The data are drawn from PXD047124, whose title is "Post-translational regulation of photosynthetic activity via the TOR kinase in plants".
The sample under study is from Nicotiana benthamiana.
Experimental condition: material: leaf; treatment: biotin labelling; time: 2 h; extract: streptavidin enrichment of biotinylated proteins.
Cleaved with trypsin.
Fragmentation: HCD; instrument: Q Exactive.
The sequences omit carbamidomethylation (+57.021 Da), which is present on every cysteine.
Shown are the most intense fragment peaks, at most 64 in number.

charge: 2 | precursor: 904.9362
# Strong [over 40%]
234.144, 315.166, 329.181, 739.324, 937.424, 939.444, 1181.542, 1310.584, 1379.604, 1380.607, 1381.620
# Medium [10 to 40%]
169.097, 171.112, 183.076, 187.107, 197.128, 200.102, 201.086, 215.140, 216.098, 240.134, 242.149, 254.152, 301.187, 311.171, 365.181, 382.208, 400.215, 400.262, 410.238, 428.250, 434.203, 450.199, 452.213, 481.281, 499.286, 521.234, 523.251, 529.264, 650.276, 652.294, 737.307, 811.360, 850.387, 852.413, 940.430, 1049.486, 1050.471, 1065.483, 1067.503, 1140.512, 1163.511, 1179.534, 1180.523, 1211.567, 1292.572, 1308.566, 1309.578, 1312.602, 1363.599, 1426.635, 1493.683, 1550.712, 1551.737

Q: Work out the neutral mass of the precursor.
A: 1807.858 Da, which is the difference m/z − 1.00728 multiplied by 2.

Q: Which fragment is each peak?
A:
- 169.10: b2-H2O
- 171.11: internal GL
- 183.08: internal AE-H2O
- 187.11: b2
- 201.09: internal AE
- 216.10: internal QS
- 234.14: y2
- 240.13: b3-H2O
- 242.15: internal AGL
- 311.17: internal QSL-H2O
- 315.17: b4
- 329.18: internal QSL
- 410.24: b5-H2O
- 428.25: b5
- 434.20: y3-H2O
- 452.21: y3
- 481.28: b6-H2O
- 499.29: b6
- 523.25: y4
- 652.29: y5
- 739.32: y6
- 852.41: y7
- 939.44: y8
- 940.43: b10-NH3
- 1049.49: y9-H2O
- 1050.47: y9-NH3
- 1067.50: y9
- 1181.54: y10
- 1292.57: y11-H2O
- 1310.58: y11
- 1363.60: y12-H2O
- 1381.62: y12
- 1551.74: y14

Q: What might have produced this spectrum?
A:
- VSAGLAENQSLSEAW(diox)SK, 90%

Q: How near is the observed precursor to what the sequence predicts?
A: Referenced to the computed m/z of 904.9367, the error is -0.5 ppm.

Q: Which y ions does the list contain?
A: y2, y3, y4, y5, y6, y7, y8, y9, y10, y11, y12 and y14.

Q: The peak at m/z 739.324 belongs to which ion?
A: m/z 739.324 is y6: the last 6 residues (SEAWSK), charge 1+.

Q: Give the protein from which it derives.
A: Photosystem II CP47 reaction center protein (psbB, Q3C1K3, Nicotiana sylvestris), residues 288 to 304.